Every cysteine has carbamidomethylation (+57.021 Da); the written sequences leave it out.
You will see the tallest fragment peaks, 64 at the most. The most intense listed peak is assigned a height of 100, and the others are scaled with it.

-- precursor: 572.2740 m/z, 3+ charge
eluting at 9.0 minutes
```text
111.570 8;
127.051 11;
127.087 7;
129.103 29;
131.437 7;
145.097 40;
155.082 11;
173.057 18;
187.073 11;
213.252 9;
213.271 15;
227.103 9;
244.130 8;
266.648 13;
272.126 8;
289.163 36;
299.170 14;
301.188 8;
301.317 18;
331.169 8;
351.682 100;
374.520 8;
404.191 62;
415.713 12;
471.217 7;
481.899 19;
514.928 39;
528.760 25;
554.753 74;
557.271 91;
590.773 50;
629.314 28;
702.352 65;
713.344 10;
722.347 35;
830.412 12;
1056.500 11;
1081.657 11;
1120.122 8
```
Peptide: not identified
Neutral mass: 1713.800 Da

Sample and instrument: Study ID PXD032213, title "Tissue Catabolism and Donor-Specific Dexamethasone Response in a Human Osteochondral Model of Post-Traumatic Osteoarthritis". Sample source (organism): Homo sapiens. The proteins underwent trypsin digestion. Mass spectrometer Q Exactive HF-X, fragmentation HCD.